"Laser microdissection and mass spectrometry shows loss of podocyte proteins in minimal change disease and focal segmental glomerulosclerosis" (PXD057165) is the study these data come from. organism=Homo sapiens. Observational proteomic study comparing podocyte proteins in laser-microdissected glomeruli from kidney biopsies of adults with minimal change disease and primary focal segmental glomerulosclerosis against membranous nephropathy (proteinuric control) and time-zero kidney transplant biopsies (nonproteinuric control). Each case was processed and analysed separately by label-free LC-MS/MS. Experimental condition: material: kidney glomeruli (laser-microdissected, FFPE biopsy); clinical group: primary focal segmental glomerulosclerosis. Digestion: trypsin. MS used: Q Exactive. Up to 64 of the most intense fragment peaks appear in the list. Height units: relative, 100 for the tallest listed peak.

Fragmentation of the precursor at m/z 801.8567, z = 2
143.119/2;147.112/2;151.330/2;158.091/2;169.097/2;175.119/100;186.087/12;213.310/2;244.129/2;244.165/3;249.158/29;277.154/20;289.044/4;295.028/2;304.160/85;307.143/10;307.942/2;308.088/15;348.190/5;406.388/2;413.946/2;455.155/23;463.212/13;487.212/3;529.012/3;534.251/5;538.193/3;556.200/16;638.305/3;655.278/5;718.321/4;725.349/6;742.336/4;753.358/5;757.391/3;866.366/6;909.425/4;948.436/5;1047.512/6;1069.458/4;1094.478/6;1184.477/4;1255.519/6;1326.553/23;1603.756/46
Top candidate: YLAADKDGNVTC(triox)ER
How sure: probable, 90%
Modified residues: trioxidation on C12
Molecular formula: C64H103N19O27S
Precursor error: -0.2 ppm
Matched intensity: 67%
Protein: Fascin (FSCN1, Q16658)
Residues: 69-82
Precursor neutral mass: 1601.699 Da
Order taken from the database: Y1-L2, K6-N9
Marked peaks: y_1-NH3 (158.091) | y_1 (175.119) | internal DK (244.129) | a_2 (249.158) | b_2 (277.154) | y_2 (304.160) | b_3 (348.190) | y_3 (455.155) | b_5 (534.251) | y_4-H2O (538.193) | y_4 (556.200) | y_5 (655.278) | b_9 (948.436) | b_10 (1047.512) | y_9 (1069.458) | y_10 (1184.477) | y_11 (1255.519) | y_12 (1326.553)